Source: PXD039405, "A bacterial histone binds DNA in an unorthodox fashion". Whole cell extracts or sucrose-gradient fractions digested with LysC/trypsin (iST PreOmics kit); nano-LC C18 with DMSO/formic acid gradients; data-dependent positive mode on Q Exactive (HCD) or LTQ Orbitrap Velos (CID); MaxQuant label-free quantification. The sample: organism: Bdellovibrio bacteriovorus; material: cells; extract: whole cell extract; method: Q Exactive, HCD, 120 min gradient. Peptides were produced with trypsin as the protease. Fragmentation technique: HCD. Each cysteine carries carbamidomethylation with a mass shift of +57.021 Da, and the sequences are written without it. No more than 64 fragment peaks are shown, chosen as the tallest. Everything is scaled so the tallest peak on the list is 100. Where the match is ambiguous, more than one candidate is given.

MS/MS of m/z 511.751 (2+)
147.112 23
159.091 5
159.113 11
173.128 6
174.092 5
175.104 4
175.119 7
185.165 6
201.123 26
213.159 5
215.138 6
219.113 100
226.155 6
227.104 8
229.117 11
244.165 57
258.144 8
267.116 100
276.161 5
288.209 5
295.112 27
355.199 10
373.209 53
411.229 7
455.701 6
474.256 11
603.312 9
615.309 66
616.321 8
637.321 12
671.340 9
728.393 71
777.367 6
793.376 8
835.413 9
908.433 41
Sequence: YMLGGGAEPK
Conf.: confident, 99%
Mods: none | Chemical formula: C45H71N11O14S | Monoisotopic mass: 1021.4903 Da | Explained intensity: 56% | Bond coverage: 5 of 9 | Protein match: Citrate synthase (B9G79_15575, A0A1Z3NBN3) | Protein's organism: Bdellovibrio bacteriovorus | Measured neutral mass: 1021.487 Da | Order taken from the database: Y1-M2, G4-A7
Matched peaks: 147.112 = y1, 226.155 = y2-18, 227.104 = internal-EP, 244.165 = y2, 267.116 = a2, 295.112 = b2, 355.199 = y3-18, 373.209 = y3, 615.309 = y7, 728.393 = y8